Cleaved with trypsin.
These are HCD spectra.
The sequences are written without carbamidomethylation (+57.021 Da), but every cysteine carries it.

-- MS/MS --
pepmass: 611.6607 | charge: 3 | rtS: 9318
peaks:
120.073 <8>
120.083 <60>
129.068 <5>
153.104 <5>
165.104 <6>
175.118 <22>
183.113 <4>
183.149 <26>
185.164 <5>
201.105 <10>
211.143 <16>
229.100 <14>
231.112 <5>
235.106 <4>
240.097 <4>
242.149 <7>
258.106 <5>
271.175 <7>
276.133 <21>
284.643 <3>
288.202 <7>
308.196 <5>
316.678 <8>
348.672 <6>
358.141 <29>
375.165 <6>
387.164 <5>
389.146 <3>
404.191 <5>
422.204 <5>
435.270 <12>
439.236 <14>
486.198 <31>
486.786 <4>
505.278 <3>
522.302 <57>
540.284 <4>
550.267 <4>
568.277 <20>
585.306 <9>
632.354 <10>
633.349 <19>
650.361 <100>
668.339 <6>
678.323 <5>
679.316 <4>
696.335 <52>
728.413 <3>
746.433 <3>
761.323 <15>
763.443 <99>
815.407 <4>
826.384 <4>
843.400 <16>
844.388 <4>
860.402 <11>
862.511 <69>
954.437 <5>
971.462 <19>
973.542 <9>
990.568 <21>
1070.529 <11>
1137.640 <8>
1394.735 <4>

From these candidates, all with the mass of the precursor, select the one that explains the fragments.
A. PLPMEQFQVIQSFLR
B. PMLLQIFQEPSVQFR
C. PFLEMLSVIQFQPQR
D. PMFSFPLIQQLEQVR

A, namely PLPMEQFQVIQSFLR.

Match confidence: 0.99
Ions assigned: 120.083 imm. F, 175.118 y1, 183.149 a2, 201.105 internal-PM-CO, 211.143 b2, 229.100 internal-PM, 235.106 internal-SF, 240.097 internal-EQ-H2O, 242.149 internal-IQ, 258.106 internal-EQ, 271.175 y2-NH3, 276.133 internal-QF, 288.202 y2, 308.196 b3, 316.678 y5-H2O++, 358.141 internal-PME, 389.146 internal-MEQ, 404.191 internal-QFQ, 435.270 y3, 439.236 b4, 486.198 internal-PMEQ, 486.786 y8-H2O++, 505.278 y4-NH3, 522.302 y4, 540.284 a5, 550.267 b5-H2O, 568.277 b5, 632.354 y5-H2O, 633.349 y10++, 650.361 y5, 668.339 a6, 678.323 b6-H2O, 679.316 b6-NH3, 696.335 b6, 761.323 internal-PMEQFQ, 763.443 y6, 815.407 a7, 826.384 b7-NH3, 843.400 b7, 862.511 y7, 954.437 b8-NH3, 971.462 b8, 973.542 y8-NH3, 990.568 y8, 1070.529 b9, 1137.640 y9, 1394.735 y11